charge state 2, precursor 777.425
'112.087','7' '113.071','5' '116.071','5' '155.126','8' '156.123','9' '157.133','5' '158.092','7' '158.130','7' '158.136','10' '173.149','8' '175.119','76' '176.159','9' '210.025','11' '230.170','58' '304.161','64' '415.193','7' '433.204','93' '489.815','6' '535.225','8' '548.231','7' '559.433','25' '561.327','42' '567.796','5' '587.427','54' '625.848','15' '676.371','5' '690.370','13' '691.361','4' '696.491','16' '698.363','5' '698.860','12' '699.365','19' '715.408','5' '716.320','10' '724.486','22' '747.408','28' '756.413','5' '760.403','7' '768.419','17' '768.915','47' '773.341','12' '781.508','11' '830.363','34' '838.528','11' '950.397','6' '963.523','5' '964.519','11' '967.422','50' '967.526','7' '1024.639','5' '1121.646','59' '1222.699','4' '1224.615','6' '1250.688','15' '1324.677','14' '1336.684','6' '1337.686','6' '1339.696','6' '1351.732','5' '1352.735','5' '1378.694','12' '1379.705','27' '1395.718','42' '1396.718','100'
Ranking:
#1 [+229.1629]-K[+229.1629]HGGPADEER: 99%
Calculated monoisotopic mass: 1552.8363 Da; Share of listed intensity explained: 64%; Cleavages seen: 8 of 9; Protein: Superoxide dismutase [Cu-Zn] (Sod1, P08228); Position in protein: 71-80; Order not fixed by the main ion series: P5-A6
Labelled peaks:
'112.087','7' [imm(R-NH3)] '113.071','5' [unassigned] '116.071','5' [unassigned] '155.126','8' [unassigned] '156.123','9' [unassigned] '157.133','5' [unassigned] '158.092','7' [y1-NH3] '158.130','7' [unassigned] '158.136','10' [unassigned] '173.149','8' [unassigned] '175.119','76' [y1] '176.159','9' [unassigned] '210.025','11' [unassigned] '230.170','58' [whole tag] '304.161','64' [y2] '415.193','7' [y3-H2O] '433.204','93' [y3] '489.815','6' [unassigned] '535.225','8' [unassigned] '548.231','7' [y4] '559.433','25' [a1] '561.327','42' [b7^2] '567.796','5' [unassigned] '587.427','54' [b1] '625.848','15' [b8^2] '676.371','5' [unassigned] '690.370','13' [b9^2] '691.361','4' [unassigned] '696.491','16' [a2] '698.363','5' [unassigned] '698.860','12' [unassigned] '699.365','19' [unassigned] '715.408','5' [unassigned] '716.320','10' [y6] '724.486','22' [b2] '747.408','28' [unassigned] '756.413','5' [unassigned] '760.403','7' [unassigned] '768.419','17' [prec-H2O^2] '768.915','47' [prec-NH3^2] '773.341','12' [y7] '781.508','11' [b3] '830.363','34' [y8] '838.528','11' [b4] '950.397','6' [y9-NH3] '963.523','5' [unassigned] '964.519','11' [unassigned] '967.422','50' [y9] '967.526','7' [unassigned] '1024.639','5' [unassigned] '1121.646','59' [b7] '1222.699','4' [a8] '1224.615','6' [unassigned] '1250.688','15' [b8] '1324.677','14' [unassigned] '1336.684','6' [unassigned] '1337.686','6' [unassigned] '1339.696','6' [unassigned] '1351.732','5' [unassigned] '1352.735','5' [unassigned] '1378.694','12' [unassigned] '1379.705','27' [unassigned] '1395.718','42' [unassigned] '1396.718','100' [unassigned]

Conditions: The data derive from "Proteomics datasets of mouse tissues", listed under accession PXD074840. The biological material was derived from Mus musculus. The sample: strain: C57BL/6N; sex: male and female mixed in TMT set. Proteins were proteolysed with trypsin. Spectra were acquired by HCD fragmentation; the instrument was Orbitrap Exploris 240.